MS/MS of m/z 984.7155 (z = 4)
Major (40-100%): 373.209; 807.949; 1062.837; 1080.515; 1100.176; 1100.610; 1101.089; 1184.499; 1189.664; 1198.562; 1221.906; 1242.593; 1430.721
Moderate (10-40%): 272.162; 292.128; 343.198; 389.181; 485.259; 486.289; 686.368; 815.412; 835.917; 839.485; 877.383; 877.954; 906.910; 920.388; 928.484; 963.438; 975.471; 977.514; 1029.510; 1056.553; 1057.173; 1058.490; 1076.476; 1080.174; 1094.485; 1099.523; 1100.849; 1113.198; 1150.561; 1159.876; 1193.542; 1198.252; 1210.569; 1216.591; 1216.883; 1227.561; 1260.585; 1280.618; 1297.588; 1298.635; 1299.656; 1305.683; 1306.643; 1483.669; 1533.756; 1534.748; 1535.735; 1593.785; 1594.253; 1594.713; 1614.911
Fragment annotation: 373.21 [y3], 1198.56 [y30 3+], 1430.72 [y24 2+], 928.48 [y8], 815.41 [y7], 877.38 [b23 3+], 686.37 [y6], 486.29 [y4], 1306.64 [y11], 1594.25 [y27 2+], 272.16 [b3], 389.18 [internal YQP], 1534.75 [y13], 1056.55 [y9], 343.20 [b4], 1076.48 [b19 2+], 1029.51 [y17 2+], 1150.56 [y19-NH3 2+], 1280.62 [y21 2+]
Top candidate: GTIADYQPDDKATENC(+57.02)VC(+57.02)ILHN(+0.98)LSYQLEAELPEK
Confidence in the match: uncertain, 60%
Alternatives: GTIADYQPDDKATEN(+0.98)C(+57.02)VC(+57.02)ILHNLSYQLEAELPEK - outside chance, 15%; GTIADYQPDDKATENC(+57.02)VC(+57.02)ILHNLSYQLEAELPEK via the M+1 peak - outside chance, 10%
Observed mass: 3934.833 Da

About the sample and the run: Organism of origin: Homo sapiens. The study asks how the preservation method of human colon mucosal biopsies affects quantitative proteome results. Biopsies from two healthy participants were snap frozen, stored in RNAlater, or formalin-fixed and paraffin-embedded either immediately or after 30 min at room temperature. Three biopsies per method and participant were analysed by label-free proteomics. Sample details: material: colon mucosal biopsy (sigmoid colon); clinical group: healthy; treatment: RNAlater; time: 0 min before stabilization; method: label-free nanoLC-MS/MS, Q Exactive Plus, positive HCD. The peptides result from digestion with trypsin. Fragmentation by HCD.